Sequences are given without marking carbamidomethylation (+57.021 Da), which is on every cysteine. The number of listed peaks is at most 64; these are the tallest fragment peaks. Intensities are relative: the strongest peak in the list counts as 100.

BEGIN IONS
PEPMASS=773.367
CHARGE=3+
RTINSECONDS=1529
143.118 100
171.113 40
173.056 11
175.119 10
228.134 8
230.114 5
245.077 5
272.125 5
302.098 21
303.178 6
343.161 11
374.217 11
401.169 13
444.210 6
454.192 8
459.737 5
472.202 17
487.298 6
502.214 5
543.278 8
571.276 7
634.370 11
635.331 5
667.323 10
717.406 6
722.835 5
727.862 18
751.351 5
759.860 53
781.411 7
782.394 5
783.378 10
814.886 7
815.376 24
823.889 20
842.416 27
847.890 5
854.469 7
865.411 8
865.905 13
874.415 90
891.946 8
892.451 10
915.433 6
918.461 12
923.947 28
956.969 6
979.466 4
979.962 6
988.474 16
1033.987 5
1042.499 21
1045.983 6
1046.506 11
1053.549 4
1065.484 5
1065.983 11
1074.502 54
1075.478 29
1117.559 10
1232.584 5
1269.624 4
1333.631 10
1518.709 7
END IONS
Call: AVGDEVTQGQTDAQHM[Oxidation]FLAQR
Chance of being right: 99%
Modifications: oxidation on M16; Formula: C96H152N30O35S; Theoretical neutral mass: 2317.0757 Da; Backbone bonds with an ion: 18 of 20; Precursor neutral mass: 2317.079 Da; Stretches of unproven order: A1-V2, G9-Q10
Assigned peaks: y1 175.119, y2 303.178, y3 374.217, y4 487.298, y5 634.370, y6 781.411, y7 918.461, y7++ 459.737, y8 1046.506, y9 1117.559, y10 1232.584, y11 1333.631, y11++ 667.323, y13 1518.709, y13++ 759.860, y14++ 823.889, y15++ 874.415, y16++ 923.947, y17++ 988.474, y18++ 1045.983, y19++ 1074.502, b2 171.113, b3 228.134, b4 343.161, b5 472.202, b6 571.276, y6-CH4SO 717.406, y7-CH4SO 854.469, y12-NH3++ 722.835, y13-CH4SO++ 727.862, y13-NH3++ 751.351, y14-H2O++ 814.886, y14-NH3++ 815.376, y15-CH4SO++ 842.416, y15-H2O++ 865.411, y15-NH3++ 865.905, y16-CH4SO++ 891.946, y16-NH3++ 915.433, y17-H2O++ 979.466, y17-NH3++ 979.962, y19-CH4SO++ 1042.499, y19-H2O++ 1065.484, y19-NH3++ 1065.983, b5-H2O 454.192, a2 143.118, a5 444.210, a6 543.278, GD internal 173.056, TQ internal 230.114, DE internal 245.077, VGD internal 272.125, GDE internal 302.098, VGDE internal 401.169, y16-CH4SO++ iso1 892.451

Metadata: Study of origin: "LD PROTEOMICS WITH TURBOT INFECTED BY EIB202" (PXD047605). In terms of species, the sample is from Scophthalmus maximus. Sample conditions: material: liver lipid droplets; time: 48 hours post-injection; treatment: PBS injection (control). Enzymatic digestion was performed using trypsin. Instrument used: Q Exactive HF. Fragmentation used: HCD.